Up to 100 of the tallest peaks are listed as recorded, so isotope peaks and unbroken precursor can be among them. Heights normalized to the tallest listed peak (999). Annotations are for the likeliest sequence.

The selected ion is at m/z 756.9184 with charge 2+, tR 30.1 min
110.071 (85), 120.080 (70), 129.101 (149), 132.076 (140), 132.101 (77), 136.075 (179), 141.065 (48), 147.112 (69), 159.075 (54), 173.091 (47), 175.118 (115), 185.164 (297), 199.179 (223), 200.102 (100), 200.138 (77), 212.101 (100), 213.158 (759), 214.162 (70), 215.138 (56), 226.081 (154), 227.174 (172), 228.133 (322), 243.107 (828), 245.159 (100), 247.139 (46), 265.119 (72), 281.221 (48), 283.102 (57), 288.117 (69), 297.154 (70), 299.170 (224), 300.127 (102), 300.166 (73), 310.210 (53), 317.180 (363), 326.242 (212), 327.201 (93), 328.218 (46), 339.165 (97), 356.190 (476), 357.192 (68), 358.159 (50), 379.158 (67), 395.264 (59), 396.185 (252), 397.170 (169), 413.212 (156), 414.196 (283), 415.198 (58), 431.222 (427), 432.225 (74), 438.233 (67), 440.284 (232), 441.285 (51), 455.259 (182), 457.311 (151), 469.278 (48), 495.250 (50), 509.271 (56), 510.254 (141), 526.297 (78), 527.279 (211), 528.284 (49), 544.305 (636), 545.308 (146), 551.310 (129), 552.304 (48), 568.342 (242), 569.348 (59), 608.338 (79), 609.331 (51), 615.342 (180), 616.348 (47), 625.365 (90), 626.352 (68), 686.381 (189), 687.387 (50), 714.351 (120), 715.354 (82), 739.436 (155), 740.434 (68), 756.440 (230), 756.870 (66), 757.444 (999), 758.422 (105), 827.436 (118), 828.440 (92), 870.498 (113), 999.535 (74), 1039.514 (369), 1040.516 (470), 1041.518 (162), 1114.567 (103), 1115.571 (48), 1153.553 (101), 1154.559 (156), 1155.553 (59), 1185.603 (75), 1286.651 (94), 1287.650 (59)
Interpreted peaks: y1 147.112, y5 544.305, y6 615.342, y7 686.381, y9 870.498, y10 999.535, y11 1114.567, y12 1185.603, y13 1286.651, b2 227.174, b3 328.218, y1-H2O 129.101, y5-H2O 526.297, y5-NH3 527.279, b3-H2O 310.210, a2 199.179, y5-NH3 13C 528.284, y5 13C 545.308, y6 13C 616.348, y7 13C 687.387, y11 13C 1115.571, y13 13C 1287.650
Putative peptide: LLTADELAAAPAQTK, probability 99%
Modifications: none | Chemical formula: C66H113N17O23 | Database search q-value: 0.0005 | Observed mass: 1511.822 Da | Termini: one end was not made by the enzyme | Order taken from the database: L7-A8, P11-T14

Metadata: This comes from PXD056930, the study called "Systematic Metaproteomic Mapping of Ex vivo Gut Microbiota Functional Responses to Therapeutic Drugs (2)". The protease here was trypsin. The instrument was Orbitrap Exploris 480, and the fragmentation method was HCD.